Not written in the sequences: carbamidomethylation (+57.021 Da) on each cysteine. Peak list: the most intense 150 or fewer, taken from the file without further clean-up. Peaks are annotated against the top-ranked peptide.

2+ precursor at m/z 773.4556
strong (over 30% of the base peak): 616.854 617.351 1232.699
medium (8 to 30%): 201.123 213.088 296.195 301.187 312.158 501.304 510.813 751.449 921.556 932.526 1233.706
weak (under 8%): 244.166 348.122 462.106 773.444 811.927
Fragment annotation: 244.166 = y(2); 301.187 = y(3); 501.304 = y(4); 751.449 = y(6); 921.556 = y(8); 510.813 = y(9) 2+; 1232.699 = y(11); 616.854 = y(11) 2+; 201.123 = b(2); 932.526 = b(9); 296.195 = b(3)-H2O; 213.088 = int(PD); 312.158 = int(PDV); 617.351 = y(11) 2+ M+1; 1233.706 = y(11) M+1
Suggested sequence: ISIPDVGLHLK[Lactyl]GPK, 0.75
Measured neutral mass: 1544.897 Da

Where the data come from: Sample species: Homo sapiens. Sample conditions: strain: HepG2; material: cells; health: hepatoblastoma; genotype: SIRT1 knockout; extract: lysine lactylation peptide enrichment (pan anti-Kla). For digestion, trypsin was used. The mass spectrometer used was Q Exactive HF, with HCD as the fragmentation method.